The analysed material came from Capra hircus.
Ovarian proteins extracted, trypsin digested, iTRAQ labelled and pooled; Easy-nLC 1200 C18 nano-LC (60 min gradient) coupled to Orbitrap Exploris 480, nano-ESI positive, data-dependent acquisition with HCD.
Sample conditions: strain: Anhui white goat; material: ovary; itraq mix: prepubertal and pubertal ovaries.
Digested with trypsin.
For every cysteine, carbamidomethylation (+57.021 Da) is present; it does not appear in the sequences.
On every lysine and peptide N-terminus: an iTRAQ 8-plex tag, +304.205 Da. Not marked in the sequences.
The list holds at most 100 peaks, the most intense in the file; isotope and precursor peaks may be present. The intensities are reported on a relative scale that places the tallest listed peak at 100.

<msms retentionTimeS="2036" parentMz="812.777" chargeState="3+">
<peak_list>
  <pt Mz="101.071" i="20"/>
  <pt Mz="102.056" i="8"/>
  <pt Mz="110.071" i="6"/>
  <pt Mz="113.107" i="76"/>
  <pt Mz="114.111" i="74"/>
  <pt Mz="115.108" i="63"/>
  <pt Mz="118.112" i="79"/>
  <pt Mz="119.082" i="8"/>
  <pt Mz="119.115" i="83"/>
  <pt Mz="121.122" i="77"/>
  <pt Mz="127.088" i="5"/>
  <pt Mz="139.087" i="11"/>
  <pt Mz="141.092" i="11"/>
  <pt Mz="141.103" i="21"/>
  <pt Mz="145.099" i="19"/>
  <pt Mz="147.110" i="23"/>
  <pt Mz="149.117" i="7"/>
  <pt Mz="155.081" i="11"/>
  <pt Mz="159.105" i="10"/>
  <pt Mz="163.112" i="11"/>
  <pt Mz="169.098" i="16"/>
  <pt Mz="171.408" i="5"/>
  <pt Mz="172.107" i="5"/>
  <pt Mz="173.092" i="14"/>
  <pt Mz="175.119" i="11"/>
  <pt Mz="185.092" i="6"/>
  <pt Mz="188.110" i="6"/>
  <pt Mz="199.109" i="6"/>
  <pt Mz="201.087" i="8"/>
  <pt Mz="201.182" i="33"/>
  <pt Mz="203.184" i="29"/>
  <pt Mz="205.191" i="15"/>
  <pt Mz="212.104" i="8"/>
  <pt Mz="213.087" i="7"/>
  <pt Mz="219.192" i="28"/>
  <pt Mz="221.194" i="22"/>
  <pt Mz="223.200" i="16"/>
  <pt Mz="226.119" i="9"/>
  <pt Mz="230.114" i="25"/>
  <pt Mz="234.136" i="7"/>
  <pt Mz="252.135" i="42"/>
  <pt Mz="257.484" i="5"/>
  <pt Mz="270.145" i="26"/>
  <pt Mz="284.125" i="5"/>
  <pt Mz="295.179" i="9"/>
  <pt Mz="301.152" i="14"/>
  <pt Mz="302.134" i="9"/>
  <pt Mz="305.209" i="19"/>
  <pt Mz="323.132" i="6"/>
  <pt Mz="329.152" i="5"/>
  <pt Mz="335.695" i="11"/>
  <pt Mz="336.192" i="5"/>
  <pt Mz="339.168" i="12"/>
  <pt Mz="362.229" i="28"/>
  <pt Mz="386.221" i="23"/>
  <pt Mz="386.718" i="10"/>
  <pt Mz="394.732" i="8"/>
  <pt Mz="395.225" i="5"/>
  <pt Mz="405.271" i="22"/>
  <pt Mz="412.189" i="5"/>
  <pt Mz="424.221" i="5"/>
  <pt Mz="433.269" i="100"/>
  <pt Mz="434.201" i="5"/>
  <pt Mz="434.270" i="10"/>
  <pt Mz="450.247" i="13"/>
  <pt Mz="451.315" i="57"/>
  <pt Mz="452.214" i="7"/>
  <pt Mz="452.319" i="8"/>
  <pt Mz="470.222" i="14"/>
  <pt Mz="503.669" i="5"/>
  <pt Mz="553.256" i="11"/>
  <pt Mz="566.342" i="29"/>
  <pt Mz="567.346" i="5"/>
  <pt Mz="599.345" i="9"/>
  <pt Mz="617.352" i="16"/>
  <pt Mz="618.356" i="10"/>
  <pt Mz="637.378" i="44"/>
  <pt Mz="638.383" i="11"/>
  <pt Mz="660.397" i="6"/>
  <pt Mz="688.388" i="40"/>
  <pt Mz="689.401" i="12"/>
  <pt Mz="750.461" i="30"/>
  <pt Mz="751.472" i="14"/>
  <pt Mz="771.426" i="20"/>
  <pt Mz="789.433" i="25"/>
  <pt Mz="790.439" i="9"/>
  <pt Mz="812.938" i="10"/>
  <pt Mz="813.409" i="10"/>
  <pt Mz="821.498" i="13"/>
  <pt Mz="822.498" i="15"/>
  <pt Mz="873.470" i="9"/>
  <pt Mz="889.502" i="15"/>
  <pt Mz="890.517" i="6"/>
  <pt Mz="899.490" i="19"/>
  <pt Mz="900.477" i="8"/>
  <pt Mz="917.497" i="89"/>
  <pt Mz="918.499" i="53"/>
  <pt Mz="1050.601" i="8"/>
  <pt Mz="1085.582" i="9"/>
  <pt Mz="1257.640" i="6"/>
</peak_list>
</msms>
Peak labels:
451.315  y1
566.342  y2
637.378  y3
750.461  y4
821.498  y5
1050.601  y7
362.229  b1
433.269  b2
617.352  b4
688.388  b5
789.433  b6
917.497  b7
1085.582  b9
599.345  b4-H2O
771.426  b6-H2O
899.490  b7-H2O
405.271  a2
660.397  a5
889.502  a7
141.103  int(AP-CO)
155.081  int(AT-H2O)
169.098  int(AP)
173.092  int(AT)
185.092  int(PS)
201.087  int(AE)
230.114  int(TQ)
252.135  int(PAT-H2O)
270.145  int(PAT)
302.134  int(TAE)
470.222  int(PATAE)
101.071  immonium Q
102.056  immonium E
305.209  cleaved tag
113.107  reporter
114.111  reporter
115.108  reporter
118.112  reporter
119.115  reporter
121.122  reporter
434.270  b2 isotope
452.319  y1 isotope
567.346  y2 isotope
618.356  b4 isotope
638.383  y3 isotope
790.439  b6 isotope
918.499  b7 isotope
Candidates:
1. GAPSATQPATAETQAIADK: 99%
Formula: C90[13C]14H174N28[15N]2O36
Calculated mass: 2435.3117 Da
Explained intensity: 70%
Bond coverage: 13 of 18
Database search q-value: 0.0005
Precursor neutral mass: 2435.309 Da
Termini: one end was not made by the enzyme